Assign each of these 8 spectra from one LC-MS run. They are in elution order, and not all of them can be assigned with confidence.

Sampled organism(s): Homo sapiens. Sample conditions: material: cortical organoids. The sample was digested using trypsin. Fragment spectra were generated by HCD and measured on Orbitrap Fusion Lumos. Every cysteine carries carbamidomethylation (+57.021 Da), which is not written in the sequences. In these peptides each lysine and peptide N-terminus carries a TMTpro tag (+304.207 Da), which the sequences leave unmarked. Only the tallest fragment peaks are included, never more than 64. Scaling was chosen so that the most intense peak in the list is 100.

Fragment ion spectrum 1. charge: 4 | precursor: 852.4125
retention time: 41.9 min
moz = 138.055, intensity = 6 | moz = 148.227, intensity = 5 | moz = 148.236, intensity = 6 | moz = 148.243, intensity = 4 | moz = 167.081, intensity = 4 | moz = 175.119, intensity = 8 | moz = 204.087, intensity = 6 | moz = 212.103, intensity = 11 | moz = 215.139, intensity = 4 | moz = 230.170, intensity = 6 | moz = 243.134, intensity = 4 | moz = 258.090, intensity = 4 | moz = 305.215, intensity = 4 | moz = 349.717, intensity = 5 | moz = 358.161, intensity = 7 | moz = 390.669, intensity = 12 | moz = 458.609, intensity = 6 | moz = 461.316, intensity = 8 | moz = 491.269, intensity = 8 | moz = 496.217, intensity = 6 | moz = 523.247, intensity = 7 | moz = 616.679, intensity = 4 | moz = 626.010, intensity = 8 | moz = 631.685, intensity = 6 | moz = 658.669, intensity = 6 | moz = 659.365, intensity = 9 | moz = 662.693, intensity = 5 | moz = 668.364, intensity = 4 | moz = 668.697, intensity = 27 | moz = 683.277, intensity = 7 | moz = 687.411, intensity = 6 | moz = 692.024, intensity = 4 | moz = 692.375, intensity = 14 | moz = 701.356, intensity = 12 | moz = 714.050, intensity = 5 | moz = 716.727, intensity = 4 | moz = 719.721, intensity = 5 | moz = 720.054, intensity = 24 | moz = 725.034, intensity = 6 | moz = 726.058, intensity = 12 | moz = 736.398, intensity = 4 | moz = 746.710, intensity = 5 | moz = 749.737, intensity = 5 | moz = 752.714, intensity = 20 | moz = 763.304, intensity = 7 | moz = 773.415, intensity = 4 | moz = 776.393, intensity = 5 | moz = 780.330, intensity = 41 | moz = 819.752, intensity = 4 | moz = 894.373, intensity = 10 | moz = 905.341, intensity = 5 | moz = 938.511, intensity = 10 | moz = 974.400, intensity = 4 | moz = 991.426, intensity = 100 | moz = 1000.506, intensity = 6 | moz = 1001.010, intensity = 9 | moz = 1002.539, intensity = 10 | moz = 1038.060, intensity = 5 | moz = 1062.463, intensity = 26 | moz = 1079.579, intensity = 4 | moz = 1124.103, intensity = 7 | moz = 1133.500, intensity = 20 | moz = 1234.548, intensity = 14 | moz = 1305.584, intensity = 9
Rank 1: RPAS[+79.9663]QKDSGAASEQATAAPNPCSSSSR
Certainty: 0.98
Elemental formula: C122[13C]14H227N40[15N]4O53PS
Mass error: -0.6 ppm
Matched intensity: 60%
Cleavages seen: 13 of 26
Protein: Lipase maturation factor 2 (LMF2, Q9BU23)
Fragment matches: 991.426 = y9; 780.330 = y7; 1062.463 = y10; 1133.500 = y11; 1234.548 = y12; 390.669 = y7²⁺; 701.356 = b14³⁺; 212.103 = internal PN; 894.373 = y8; 938.511 = b13-H3PO4²⁺; 1002.539 = b14-H3PO4²⁺; 1305.584 = y13; 461.316 = b1; 175.119 = y1; 491.269 = b7³⁺; 523.247 = y5; 683.277 = y6; 1124.103 = b17-H3PO4²⁺; 763.304 = y7-NH3; 658.669 = b13³⁺; 725.034 = b15³⁺; 496.217 = y9²⁺; 687.411 = b7-H3PO4²⁺; 349.717 = b4-H3PO4²⁺; 1038.060 = b15-H3PO4²⁺; 974.400 = y9-NH3; 305.215 = intact tag; 258.090 = internal PC; 736.398 = b7²⁺

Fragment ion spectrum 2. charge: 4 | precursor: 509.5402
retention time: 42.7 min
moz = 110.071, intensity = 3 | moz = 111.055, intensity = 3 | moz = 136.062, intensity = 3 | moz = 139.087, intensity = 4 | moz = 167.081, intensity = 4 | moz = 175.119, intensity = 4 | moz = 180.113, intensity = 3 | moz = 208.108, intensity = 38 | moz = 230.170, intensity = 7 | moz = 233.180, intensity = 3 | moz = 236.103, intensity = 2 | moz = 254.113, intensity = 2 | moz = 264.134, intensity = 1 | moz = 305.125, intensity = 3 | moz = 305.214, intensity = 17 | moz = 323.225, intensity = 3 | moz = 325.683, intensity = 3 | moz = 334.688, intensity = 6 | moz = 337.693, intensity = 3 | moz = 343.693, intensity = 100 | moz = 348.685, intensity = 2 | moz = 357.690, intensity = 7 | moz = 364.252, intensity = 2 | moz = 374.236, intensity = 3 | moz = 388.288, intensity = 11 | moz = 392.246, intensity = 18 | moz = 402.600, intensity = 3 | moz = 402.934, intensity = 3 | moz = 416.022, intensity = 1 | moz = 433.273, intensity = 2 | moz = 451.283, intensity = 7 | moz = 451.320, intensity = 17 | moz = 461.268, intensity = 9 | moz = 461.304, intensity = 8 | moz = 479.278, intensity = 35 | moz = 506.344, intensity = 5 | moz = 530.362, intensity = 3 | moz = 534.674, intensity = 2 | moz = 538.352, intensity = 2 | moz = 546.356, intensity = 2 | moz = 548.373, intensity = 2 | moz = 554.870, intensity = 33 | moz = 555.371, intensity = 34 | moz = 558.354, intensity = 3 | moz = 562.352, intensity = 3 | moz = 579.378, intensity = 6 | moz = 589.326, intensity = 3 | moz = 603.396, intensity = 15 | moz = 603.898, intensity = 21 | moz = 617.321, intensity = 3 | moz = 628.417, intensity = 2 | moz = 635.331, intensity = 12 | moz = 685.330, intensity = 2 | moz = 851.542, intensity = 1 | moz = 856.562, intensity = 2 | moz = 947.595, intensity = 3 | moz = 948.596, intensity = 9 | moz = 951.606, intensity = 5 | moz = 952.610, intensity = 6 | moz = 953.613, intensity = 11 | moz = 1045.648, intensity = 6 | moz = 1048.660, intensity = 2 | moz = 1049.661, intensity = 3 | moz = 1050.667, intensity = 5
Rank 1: SSSS[+79.9663]PPPKQK
Certainty: 0.85
Could also be: SSS[+79.9663]SPPPKQK (prob. 0.10)
Same sequence; the site is what is uncertain.
Elemental formula: C68[13C]21H151N16[15N]6O28P
Mass error: -0.8 ppm
Matched intensity: 45%
Cleavages seen: 7 of 9
Protein: Serine/arginine repetitive matrix protein 2 (SRRM2, Q9UQ35)
Fragment matches for the leading candidate: 479.278 = b2; 555.371 = y4²⁺ M+1; 554.870 = y4²⁺; 603.898 = y5²⁺ M+1; 392.246 = b1; 451.320 = y1; 305.214 = intact tag; 603.396 = y5²⁺; 635.331 = b4-H3PO4; 461.268 = b2-H2O; 451.283 = a2; 579.378 = y2; 506.344 = y3²⁺; 402.934 = y5³⁺ M+1; 562.352 = y2-NH3; 402.600 = y5³⁺; 546.356 = y4-NH3²⁺; 364.252 = a1

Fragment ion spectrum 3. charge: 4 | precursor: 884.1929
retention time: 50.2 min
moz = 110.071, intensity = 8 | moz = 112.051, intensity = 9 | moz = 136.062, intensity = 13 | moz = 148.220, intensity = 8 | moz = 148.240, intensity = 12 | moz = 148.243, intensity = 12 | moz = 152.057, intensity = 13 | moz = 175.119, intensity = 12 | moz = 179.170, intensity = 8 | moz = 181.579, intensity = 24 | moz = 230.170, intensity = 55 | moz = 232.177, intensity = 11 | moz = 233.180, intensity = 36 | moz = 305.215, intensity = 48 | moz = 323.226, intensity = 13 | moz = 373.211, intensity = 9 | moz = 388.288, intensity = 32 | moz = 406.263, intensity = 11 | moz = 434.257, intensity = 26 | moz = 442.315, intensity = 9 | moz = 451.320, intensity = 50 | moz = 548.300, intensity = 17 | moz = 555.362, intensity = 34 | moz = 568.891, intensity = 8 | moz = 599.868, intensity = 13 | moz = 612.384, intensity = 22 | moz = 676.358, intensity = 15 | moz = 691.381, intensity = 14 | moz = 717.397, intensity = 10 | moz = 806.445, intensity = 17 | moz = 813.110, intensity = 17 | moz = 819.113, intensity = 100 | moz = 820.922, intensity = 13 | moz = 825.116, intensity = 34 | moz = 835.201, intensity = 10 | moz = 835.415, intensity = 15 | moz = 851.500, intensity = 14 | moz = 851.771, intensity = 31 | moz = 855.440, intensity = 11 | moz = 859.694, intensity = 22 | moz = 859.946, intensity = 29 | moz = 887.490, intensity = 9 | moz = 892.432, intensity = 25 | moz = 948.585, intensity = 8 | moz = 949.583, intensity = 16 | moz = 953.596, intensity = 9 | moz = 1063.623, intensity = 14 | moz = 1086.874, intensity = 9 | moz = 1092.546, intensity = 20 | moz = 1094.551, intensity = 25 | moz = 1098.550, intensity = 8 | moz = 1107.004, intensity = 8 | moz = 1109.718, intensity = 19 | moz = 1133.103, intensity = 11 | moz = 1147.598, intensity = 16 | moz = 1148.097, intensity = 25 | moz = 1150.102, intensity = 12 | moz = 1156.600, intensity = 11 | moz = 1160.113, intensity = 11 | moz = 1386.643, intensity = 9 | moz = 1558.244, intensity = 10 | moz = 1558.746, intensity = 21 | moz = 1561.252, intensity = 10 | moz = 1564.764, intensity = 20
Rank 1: ENQSEGKGSDS[+79.9663]DSEGDNPEKK
Certainty: 0.75
Could also be: ENQSEGKGS[+79.9663]DSDSEGDNPEKK (prob. 0.20); ENQSEGKGSDSDS[+79.9663]EGDNPEKK (prob. 0.05)
Same sequence; the site is what is uncertain.
Protein: Vacuolar protein sorting-associated protein 4A (VPS4A, Q9UN37)
Fragment matches for the leading candidate: 451.320 = y1; 305.215 = intact tag; 555.362 = y4²⁺; 859.946 = precursor-H3PO4⁴⁺ M+1; 434.257 = b1; 892.432 = b5; 612.384 = y5²⁺; 859.694 = precursor-H3PO4⁴⁺; 1109.718 = y4; 806.445 = y9²⁺; 548.300 = b2; 676.358 = b3; 691.381 = b7²⁺; 820.922 = b10²⁺; 855.440 = b11-H3PO4²⁺; 406.263 = a1; 442.315 = y2²⁺; 1107.004 = b16-H3PO4²⁺

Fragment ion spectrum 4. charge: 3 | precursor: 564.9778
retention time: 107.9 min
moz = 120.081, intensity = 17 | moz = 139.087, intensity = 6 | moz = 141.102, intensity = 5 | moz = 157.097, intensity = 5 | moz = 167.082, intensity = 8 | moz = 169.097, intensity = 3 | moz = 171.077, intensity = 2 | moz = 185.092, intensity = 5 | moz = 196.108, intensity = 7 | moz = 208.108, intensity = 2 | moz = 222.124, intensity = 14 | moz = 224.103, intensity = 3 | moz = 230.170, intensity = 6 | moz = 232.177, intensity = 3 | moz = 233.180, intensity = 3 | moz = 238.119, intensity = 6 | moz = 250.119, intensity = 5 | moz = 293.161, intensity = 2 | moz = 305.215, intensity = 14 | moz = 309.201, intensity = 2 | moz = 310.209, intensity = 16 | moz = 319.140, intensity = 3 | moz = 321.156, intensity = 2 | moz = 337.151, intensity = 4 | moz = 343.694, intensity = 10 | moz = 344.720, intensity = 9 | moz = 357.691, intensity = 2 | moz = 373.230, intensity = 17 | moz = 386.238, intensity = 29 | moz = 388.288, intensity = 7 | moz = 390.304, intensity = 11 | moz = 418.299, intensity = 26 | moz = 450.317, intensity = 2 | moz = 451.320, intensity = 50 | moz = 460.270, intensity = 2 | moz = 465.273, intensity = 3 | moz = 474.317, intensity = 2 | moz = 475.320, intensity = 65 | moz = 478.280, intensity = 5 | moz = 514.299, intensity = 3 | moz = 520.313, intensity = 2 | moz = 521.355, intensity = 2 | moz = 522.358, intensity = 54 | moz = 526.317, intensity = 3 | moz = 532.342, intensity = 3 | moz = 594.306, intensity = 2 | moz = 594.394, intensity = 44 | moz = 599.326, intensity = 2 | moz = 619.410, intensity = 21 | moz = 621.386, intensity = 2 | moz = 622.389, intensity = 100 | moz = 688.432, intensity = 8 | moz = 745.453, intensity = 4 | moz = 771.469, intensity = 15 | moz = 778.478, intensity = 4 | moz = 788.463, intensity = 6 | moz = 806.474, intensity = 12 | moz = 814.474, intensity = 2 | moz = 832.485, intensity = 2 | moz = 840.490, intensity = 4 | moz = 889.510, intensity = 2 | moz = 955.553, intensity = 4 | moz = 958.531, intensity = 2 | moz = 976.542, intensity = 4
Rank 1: IGFPSTS[+79.9663]PAK
Certainty: 0.98
Elemental formula: C62[13C]14H124N13[15N]4O23P
Mass error: -1.7 ppm
Matched intensity: 71%
Cleavages seen: 7 of 9
Protein: CAP-Gly domain-containing linker protein 2 (CLIP2, Q9UDT6)
Fragment matches: 622.389 = b3; 475.320 = b2; 522.358 = y2; 451.320 = y1; 594.394 = a3; 418.299 = b1; 619.410 = y3; 120.081 = imm(F); 310.209 = y3²⁺; 305.215 = intact tag; 806.474 = b5; 390.304 = a1; 344.720 = y4-H3PO4²⁺; 167.082 = internal PS-H2O; 688.432 = y4-H3PO4; 788.463 = b5-H2O; 157.097 = internal PS-CO; 141.102 = internal PA-CO; 185.092 = internal PS; 778.478 = a5; 976.542 = b7-H3PO4; 169.097 = internal PA; 889.510 = b6-H2O

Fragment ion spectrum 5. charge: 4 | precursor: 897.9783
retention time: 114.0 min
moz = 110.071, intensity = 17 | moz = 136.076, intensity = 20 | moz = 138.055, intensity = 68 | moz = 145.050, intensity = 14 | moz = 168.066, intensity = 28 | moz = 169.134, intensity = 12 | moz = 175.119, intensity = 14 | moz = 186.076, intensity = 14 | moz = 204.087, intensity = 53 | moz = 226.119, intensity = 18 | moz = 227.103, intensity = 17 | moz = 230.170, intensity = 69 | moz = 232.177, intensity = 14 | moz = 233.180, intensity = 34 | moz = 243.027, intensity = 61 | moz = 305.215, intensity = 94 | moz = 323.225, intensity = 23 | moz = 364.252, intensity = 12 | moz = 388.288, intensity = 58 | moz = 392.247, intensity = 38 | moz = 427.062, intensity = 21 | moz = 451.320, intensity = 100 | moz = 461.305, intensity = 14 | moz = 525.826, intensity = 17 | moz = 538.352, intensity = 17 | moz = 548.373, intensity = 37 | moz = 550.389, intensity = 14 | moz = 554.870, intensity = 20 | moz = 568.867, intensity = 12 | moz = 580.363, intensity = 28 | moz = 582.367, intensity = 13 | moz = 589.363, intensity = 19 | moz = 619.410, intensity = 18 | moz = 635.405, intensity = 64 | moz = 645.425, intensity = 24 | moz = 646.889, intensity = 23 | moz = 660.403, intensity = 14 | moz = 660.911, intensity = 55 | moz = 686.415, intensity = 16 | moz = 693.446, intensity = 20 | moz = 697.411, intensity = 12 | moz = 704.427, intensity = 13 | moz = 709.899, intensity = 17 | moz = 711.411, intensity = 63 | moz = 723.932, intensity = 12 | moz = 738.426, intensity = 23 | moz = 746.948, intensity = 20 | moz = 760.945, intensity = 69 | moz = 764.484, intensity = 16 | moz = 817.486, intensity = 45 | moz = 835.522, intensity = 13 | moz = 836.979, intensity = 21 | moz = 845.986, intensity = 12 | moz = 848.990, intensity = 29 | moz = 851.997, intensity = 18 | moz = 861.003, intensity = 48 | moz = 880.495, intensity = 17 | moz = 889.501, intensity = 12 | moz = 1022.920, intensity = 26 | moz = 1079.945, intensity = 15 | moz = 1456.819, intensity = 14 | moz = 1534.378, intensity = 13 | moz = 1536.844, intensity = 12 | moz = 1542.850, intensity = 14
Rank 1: SPEKIEEVLS[+79.9663]PEGSPSKS[+79.9663]PSK
Certainty: 0.55
Could also be: SPEKIEEVLSPEGS[+79.9663]PSKS[+79.9663]PSK (prob. 0.40)
Same sequence; the site is what is uncertain.
Protein: Gamma-adducin (ADD3, Q9UEY8)
Fragment matches for the leading candidate: 451.320 = y1; 305.215 = intact tag; 760.945 = b8²⁺; 635.405 = y3; 711.411 = b7²⁺; 660.911 = y7-H3PO4²⁺; 817.486 = b9²⁺; 392.247 = b1; 646.889 = b6²⁺; 851.997 = b10-H3PO4²⁺; 525.826 = b4²⁺; 538.352 = y2; 709.899 = y7²⁺; 461.305 = a2; 704.427 = y4-H3PO4; 582.367 = b5²⁺; 364.252 = a1; 845.986 = y11-H3PO4²⁺; 568.867 = y5-H3PO4²⁺

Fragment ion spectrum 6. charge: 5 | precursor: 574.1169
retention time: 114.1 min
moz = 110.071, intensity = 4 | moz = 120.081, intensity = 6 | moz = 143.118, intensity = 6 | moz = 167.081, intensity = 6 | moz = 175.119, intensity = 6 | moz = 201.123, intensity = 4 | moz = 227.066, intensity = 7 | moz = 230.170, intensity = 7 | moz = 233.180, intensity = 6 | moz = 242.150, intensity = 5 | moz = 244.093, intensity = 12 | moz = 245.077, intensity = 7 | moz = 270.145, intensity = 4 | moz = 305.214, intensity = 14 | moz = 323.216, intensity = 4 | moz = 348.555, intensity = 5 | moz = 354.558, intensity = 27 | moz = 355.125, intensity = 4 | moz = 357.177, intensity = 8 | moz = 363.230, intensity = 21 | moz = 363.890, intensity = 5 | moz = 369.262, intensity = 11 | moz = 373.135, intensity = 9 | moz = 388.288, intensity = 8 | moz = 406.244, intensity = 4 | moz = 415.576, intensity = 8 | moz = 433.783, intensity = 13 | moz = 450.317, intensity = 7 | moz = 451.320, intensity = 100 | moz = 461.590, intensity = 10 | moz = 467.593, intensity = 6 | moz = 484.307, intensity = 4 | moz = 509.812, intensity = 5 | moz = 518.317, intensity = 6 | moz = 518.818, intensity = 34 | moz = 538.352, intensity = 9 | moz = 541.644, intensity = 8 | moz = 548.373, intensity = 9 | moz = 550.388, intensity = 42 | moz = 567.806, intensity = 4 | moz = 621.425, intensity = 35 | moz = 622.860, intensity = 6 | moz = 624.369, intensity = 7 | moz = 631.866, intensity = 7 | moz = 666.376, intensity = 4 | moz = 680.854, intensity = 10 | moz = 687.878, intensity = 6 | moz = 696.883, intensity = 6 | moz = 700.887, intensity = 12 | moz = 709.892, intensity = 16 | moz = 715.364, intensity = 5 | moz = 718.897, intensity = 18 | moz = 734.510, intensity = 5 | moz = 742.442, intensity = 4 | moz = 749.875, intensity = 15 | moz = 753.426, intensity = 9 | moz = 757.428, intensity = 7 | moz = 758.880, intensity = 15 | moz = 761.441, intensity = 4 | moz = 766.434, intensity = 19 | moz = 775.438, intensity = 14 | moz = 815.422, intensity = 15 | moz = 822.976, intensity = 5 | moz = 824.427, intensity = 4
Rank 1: KETS[+79.9663]PESSLIQDEIAVK
Certainty: 0.95
Elemental formula: C104[13C]21H212N23[15N]6O43P
Mass error: -2.7 ppm
Matched intensity: 57%
Cleavages seen: 10 of 16
Protein: Microtubule-associated protein 2 (MAP2, P11137)
Fragment matches: 451.320 = y1; 550.388 = y2; 621.425 = y3; 518.818 = b4-H3PO4²⁺; 718.897 = b8-H3PO4²⁺; 815.422 = b9-H2O²⁺; 758.880 = b8-H2O²⁺; 305.214 = intact tag; 775.438 = b9-H3PO4²⁺; 433.783 = b2²⁺; 244.093 = internal QD; 369.262 = b1²⁺; 680.854 = b6²⁺; 373.135 = internal QDE; 357.177 = internal IQD; 227.066 = internal DE-H2O; 631.866 = b6-H3PO4²⁺; 245.077 = internal DE; 734.510 = y4; 715.364 = b7-H2O²⁺; 242.150 = internal IQ; 355.125 = internal QDE-H2O; 567.806 = b4²⁺; 824.427 = b9²⁺; 201.123 = internal SL; 484.307 = b3²⁺

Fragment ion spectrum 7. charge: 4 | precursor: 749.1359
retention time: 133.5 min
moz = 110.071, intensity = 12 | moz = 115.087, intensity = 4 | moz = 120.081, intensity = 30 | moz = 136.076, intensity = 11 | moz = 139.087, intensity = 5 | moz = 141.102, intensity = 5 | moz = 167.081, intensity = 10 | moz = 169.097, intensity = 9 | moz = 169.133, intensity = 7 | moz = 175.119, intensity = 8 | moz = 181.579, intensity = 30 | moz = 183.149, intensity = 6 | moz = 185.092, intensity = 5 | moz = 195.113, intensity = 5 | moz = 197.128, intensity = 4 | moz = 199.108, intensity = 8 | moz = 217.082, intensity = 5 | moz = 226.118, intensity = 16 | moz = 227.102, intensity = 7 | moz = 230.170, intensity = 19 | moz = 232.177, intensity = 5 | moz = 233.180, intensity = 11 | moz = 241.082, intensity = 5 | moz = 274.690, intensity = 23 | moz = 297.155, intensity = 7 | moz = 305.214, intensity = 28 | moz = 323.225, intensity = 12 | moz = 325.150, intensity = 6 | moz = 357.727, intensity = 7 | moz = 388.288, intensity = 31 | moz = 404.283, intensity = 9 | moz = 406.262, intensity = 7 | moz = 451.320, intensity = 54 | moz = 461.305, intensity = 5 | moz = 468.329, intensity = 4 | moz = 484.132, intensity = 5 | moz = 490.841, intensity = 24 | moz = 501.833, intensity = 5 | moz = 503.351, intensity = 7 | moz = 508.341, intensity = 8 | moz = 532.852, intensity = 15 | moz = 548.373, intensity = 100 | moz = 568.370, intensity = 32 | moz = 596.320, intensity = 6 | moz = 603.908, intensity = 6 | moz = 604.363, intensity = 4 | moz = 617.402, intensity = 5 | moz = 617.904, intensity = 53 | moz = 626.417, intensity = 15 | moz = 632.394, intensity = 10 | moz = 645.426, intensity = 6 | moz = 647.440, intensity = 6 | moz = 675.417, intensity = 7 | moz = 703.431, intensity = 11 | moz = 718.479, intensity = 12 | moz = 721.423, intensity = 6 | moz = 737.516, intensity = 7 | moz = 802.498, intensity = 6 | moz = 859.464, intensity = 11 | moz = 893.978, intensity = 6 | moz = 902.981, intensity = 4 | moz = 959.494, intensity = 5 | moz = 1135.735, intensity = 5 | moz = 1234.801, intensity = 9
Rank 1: KVVEAVNSDS[+79.9663]DS[+79.9663]EFGIPK
Certainty: 0.40
Could also be: KVVEAVNS[+79.9663]DS[+79.9663]DSEFGIPK (prob. 0.30); KVVEAVNS[+79.9663]DSDS[+79.9663]EFGIPK (prob. 0.25)
Same sequence; the site is what is uncertain.
Protein: DNA topoisomerase 2-beta (TOP2B, Q02880)
Fragment matches for the leading candidate: 548.373 = y2; 451.320 = y1; 617.904 = b6²⁺; 568.370 = b5²⁺; 120.081 = imm(F); 305.214 = intact tag; 274.690 = y2²⁺; 532.852 = b4²⁺; 718.479 = y4; 1234.801 = b6; 737.516 = b1; 1135.735 = b5; 468.329 = b3²⁺

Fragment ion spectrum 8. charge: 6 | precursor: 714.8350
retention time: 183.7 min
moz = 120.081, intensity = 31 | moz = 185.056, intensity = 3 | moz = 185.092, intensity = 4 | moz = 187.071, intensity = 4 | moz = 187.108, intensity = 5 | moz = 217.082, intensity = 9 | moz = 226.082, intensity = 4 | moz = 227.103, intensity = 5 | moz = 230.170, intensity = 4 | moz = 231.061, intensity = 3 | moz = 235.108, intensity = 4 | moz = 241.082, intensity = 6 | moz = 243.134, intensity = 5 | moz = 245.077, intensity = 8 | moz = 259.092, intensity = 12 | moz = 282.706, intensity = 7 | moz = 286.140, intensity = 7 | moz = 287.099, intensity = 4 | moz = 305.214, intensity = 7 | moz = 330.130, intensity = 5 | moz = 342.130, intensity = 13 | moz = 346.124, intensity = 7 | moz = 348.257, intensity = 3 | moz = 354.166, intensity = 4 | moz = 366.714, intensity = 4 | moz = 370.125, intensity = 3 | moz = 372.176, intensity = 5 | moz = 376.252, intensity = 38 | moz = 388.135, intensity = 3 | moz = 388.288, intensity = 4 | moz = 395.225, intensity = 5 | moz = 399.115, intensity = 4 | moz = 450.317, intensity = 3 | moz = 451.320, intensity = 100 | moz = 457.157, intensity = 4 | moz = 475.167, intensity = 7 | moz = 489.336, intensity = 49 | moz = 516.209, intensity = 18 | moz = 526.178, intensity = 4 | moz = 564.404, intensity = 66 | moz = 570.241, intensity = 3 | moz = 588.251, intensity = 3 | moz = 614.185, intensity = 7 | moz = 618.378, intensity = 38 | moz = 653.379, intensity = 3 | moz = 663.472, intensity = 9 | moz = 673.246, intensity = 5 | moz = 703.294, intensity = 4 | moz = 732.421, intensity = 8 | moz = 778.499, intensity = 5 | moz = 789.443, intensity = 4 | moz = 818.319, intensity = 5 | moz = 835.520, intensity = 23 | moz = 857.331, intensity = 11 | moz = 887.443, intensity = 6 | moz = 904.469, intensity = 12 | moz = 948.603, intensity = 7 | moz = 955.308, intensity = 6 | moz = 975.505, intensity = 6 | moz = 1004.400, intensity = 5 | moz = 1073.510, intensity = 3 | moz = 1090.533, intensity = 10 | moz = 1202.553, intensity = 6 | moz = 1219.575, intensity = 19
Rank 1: ALENGDADEPS[+79.9663]FSDPEDFVDDVSEEELLGDVLK
Certainty: 0.40
Could also be: ALENGDADEPSFS[+79.9663]DPEDFVDDVSEEELLGDVLK (prob. 0.25); ALENGDADEPSFSDPEDFVDDVS[+79.9663]EEELLGDVLK (prob. 0.25)
Same sequence; the site is what is uncertain.
Protein: Eukaryotic translation initiation factor 3 subunit B (EIF3B, P55884)
Fragment matches for the leading candidate: 451.320 = y1; 564.404 = y2; 489.336 = b2; 376.252 = b1; 618.378 = b3; 120.081 = imm(F); 835.520 = y5; 1219.575 = b9; 342.130 = internal DEP; 904.469 = b6; 259.092 = internal EE; 1090.533 = b8; 217.082 = internal SE; 663.472 = y3; 245.077 = internal DE; 732.421 = b4; 305.214 = intact tag; 614.185 = internal PS[+79.9663]FSD; 346.124 = internal SEE; 286.140 = internal LGD; 282.706 = y2²⁺; 475.167 = internal SEEE; 948.603 = y6; 241.082 = internal EE-H2O; 887.443 = b6-NH3; 975.505 = b7; 1202.553 = b9-NH3; 372.176 = internal EEL; 778.499 = y4; 330.130 = internal VDD; 227.103 = internal EP; 187.108 = internal VS; 243.134 = internal LE; 235.108 = internal FS; 789.443 = b5; 457.157 = internal DPED; 187.071 = internal DA; 287.099 = internal NGD; 354.166 = internal EEL-H2O; 703.294 = internal PEDFVD; 348.257 = a1; 1073.510 = b8-NH3; 388.135 = internal EEE; 370.125 = internal EEE-H2O; 231.061 = internal DD